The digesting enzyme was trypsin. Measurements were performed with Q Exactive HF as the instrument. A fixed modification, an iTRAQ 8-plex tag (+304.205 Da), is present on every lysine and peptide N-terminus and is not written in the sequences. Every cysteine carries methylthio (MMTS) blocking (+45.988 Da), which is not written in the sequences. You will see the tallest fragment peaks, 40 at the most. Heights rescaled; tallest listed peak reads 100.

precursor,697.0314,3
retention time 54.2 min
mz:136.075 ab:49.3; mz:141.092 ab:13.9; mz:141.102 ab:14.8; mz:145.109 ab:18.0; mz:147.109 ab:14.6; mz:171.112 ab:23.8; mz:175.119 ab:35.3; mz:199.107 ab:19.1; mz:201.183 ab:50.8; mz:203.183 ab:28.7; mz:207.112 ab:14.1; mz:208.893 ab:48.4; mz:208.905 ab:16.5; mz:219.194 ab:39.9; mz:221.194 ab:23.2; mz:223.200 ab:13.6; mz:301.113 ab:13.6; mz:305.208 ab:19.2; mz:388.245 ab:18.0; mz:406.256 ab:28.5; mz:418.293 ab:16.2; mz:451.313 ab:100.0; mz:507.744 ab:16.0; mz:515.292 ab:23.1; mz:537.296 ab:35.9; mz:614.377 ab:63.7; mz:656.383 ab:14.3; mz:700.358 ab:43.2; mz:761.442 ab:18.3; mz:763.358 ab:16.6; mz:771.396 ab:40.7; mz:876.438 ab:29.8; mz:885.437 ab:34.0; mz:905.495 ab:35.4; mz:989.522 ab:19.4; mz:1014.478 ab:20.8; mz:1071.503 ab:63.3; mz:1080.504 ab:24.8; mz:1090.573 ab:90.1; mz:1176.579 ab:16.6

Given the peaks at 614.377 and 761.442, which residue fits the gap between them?
The peaks are 147.065 apart, matching phenylalanine (F) with residue mass 147.068.

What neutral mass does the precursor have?
That works out to 2088.072 Da: (m/z − 1.00728) × 3.

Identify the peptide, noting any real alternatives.
1. TMYANEGLGSFYK (prob. 99%)

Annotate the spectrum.
136.075 = immonium Y; 171.112 = int. GL; 301.113 = int. NEG; 305.208 = intact tag; 406.256 = b1; 451.313 = y1; 537.296 = b2; 614.377 = y2; 700.358 = b3; 761.442 = y3; 771.396 = b4; 885.437 = b5; 905.495 = y5; 1014.478 = b6; 1071.503 = b7

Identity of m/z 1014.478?
mz=1014.478; ion=b6; description=the first 6 residues (TMYANE), charge 1+